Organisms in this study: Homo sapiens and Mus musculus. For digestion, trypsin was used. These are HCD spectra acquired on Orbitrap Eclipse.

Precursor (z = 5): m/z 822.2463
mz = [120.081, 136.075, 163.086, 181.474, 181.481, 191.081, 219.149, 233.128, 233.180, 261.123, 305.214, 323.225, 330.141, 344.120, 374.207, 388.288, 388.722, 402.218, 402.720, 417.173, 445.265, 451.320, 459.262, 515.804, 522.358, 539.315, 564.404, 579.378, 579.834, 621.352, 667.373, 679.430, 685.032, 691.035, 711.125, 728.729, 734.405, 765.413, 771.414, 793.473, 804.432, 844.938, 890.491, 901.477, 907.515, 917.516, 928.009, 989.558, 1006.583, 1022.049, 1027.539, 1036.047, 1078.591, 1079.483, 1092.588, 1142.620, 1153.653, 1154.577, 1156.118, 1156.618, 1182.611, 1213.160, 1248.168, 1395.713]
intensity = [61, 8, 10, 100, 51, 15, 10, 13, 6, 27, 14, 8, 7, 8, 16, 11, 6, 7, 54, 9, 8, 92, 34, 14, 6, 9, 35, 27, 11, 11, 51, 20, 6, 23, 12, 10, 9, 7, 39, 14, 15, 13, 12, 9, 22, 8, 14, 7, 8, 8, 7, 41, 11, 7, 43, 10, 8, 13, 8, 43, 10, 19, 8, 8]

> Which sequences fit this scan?
(+304.21)-SFQHLLQTLNRPDSELQLSTGNGLFVNNDLK(+304.21) (confidence 99%)

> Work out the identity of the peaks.
y1 +K(+304.21) 451.32, y2 +L 564.40, y3 +D 679.43, y4 +N 793.47, y5 +N 907.52, y6 +V 1006.58, y7 +F 1153.65, b2 +(+304.21)-SF 539.32, b3 +Q 667.37, b4 +H 804.43, b4^2 402.72, b5 +L 917.52, b5^2 459.26, b6^2 +L 515.80, b7^2 +Q 579.83, b13^2 928.01, b15^2 +SE 1036.05, b15^3 691.04, b16^2 +L 1092.59, b16^3 728.73, b17^2 +Q 1156.62, b17^3 771.41, b18^2 +L 1213.16, y5-NH3 890.49, y6-NH3 989.56, b8-H2O^2 621.35, b15-NH3^2 1027.54, b19-NH3^2 1248.17, internal-TGNG 330.14, internal-NND 344.12, immonium F 120.08, intact tag 305.21

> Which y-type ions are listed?
y1, y2, y3, y4, y5, y6 and y7.